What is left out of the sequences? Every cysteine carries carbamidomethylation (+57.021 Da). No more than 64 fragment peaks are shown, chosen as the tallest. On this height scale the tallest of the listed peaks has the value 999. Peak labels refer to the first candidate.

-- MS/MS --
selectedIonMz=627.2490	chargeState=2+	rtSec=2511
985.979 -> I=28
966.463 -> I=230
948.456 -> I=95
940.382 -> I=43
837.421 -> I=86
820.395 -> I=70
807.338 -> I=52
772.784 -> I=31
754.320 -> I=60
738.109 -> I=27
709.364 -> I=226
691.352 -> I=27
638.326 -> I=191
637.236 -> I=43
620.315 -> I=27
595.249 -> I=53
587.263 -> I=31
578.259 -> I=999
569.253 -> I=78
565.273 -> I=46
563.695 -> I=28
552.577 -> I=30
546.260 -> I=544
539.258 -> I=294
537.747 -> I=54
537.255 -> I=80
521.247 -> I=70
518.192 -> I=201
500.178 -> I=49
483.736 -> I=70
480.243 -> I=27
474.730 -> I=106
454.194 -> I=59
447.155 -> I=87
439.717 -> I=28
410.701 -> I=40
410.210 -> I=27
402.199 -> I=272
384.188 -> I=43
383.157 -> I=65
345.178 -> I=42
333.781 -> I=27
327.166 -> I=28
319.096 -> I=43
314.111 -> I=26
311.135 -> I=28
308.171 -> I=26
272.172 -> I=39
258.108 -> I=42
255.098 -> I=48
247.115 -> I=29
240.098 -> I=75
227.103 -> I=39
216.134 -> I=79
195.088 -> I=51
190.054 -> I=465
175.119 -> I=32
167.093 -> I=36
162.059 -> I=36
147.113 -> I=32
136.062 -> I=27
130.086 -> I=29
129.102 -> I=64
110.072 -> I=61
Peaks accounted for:
110.072 → imm. H
129.102 → y1-18
130.086 → y1-17
147.113 → y1
162.059 → a1
167.093 → int. HG-28
190.054 → b1
195.088 → int. HG
216.134 → y2-98
240.098 → int. EQ-18
255.098 → b2-64
258.108 → int. EQ
308.171 → int. AVH
314.111 → y2
319.096 → b2
345.178 → y3-98
383.157 → b3-64
402.199 → y4-98
447.155 → b3
454.194 → b4-64
483.736 → y9-98(2+)
500.178 → y4
518.192 → b4
539.258 → y5-98
578.259 → p-98(2+)
595.249 → p-64(2+)
637.236 → y5
638.326 → y6-98
709.364 → y7-98
754.320 → b6
807.338 → y7
837.421 → y8-98
940.382 → b8
966.463 → y9-98
Leading candidate: [+42.0106]-M[+15.9949]EQAVHGES[+79.9663]K
Assignment confidence: 99%
Modified residues: acetylation on the N-terminus, oxidation on M1 and phosphorylation on S9
Chemical formula: C47H77N14O22PS
Share of listed intensity explained: 70%
Bonds covered: 8 of 9
Taxon: Mus musculus

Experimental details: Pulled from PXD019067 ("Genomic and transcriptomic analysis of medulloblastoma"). Material from Mus musculus was analysed. The proteins had been digested by trypsin. The mass spectrometer used for acquisition was LTQ Orbitrap Elite.